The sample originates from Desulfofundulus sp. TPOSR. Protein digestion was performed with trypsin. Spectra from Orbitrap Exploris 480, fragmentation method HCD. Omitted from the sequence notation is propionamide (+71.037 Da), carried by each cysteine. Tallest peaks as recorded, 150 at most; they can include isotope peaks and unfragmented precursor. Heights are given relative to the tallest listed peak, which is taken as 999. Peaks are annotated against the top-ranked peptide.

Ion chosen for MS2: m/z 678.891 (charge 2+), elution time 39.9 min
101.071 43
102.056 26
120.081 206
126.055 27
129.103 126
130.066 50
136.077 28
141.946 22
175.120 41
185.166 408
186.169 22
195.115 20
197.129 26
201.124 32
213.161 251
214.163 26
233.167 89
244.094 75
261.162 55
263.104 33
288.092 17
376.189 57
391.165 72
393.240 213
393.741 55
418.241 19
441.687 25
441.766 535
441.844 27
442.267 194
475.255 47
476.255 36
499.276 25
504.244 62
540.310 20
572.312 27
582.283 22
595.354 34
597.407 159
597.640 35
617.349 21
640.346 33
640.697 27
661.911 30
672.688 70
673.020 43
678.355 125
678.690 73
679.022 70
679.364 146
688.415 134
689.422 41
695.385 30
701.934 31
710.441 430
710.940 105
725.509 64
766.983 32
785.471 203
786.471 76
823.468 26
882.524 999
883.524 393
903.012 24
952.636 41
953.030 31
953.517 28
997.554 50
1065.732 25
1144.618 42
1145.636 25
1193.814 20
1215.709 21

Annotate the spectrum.
175.120: y1
688.415: y6
785.471: y7
393.240: y7^2
882.524: y8
441.766: y8^2
997.554: y9
499.276: y9^2
1144.618: y10
213.161: b2
475.255: b4
572.312: b5
185.166: a2
195.115: int. PP
233.167: int. IF-CO
261.162: int. IF
263.104: int. FD
376.189: int. IFD
120.081: immonium F
186.169: a2 iso1
214.163: b2 iso1
393.741: y7^2 iso1
442.267: y8^2 iso1
689.422: y6 iso1
786.471: y7 iso1
883.524: y8 iso1

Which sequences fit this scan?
{"VIFDPPPGLFVR": 0.99}

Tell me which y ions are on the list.
y1, y6, y7, y8, y9 and y10.

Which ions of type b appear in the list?
b2, b4 and b5.

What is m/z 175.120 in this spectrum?
At m/z 175.120: y1, corresponding to the last residue (R), charge 1+.

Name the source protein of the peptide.
DNA processing protein (SAMN02745219_01321, A0A1M6EXR1, Desulfofundulus thermosubterraneus), residues 94 to 105.